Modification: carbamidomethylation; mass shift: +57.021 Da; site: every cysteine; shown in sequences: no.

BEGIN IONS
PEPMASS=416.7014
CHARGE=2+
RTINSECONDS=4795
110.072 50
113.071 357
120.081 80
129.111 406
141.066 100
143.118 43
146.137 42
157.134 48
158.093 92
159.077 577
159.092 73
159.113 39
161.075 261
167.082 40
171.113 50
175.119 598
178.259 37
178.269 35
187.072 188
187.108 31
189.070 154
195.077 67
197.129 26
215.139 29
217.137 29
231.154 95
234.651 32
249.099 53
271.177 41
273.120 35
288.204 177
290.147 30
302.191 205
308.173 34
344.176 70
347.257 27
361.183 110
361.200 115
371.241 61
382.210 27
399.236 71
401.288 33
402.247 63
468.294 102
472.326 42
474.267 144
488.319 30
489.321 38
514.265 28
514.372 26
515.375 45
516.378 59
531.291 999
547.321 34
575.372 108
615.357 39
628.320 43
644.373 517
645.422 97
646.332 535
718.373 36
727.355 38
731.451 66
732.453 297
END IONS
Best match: DADGLWR 0.65
Observed mass: 831.388 Da
Marked peaks:
158.093  y1-NH3
159.077  a2
159.092  immonium W
175.119  y1
187.072  b2
344.176  y2-NH3
361.200  y2
628.320  y5-H2O
646.332  y5

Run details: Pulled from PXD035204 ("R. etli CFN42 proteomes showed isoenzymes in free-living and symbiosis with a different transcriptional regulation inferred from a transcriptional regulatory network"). The biological source of the sample is Rhizobium etli CFN 42. Experimental condition: strain: CFN42; material: free-living cells; setting: free-living culture; time: 6 h growth; medium: minimal medium with ammonium chloride and succinate. The proteins were cleaved with trypsin. The peptide ions were fragmented by HCD; the mass spectrometer was LTQ.